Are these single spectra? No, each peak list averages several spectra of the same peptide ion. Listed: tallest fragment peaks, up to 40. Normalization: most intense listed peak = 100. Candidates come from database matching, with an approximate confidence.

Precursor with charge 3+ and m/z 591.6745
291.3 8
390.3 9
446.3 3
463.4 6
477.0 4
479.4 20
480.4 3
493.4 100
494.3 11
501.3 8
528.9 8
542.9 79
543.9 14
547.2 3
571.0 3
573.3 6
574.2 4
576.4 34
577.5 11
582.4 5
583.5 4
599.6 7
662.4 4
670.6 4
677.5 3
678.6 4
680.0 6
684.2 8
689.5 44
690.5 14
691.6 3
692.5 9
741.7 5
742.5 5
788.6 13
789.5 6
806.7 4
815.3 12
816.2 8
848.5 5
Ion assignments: 291.3 is y1 +K[+144.1021], 390.3 is y2 +V, 576.4 is y3 +W, 689.5 is y4 +I, 788.6 is y5 +V, 463.4 is y6²⁺ +H, 662.4 is b5, 848.5 is b6 +W, 493.4 is b7²⁺ +H, 542.9 is b8²⁺ +V, 599.6 is b9²⁺ +I, 692.5 is b10²⁺ +W, 577.5 is y3 isotope, 690.5 is y4 isotope, 789.5 is y5 isotope
Proposed peptides:
1) [+144.1021]-FEALGWHVIWVK[+144.1021], 99%
PTMs: an iTRAQ 4-plex tag on the N-terminus and an iTRAQ 4-plex tag on K12
Chemical formula: C83[13C]6H129N19[15N]2O17
Calculated monoisotopic mass: 1772.0017 Da
Order not shown by the fragments: F1-G5

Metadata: The material is from Arabidopsis thaliana. The data were collected using CID fragmentation. Fragment masses are of low resolution, good to about 0.5 m/z.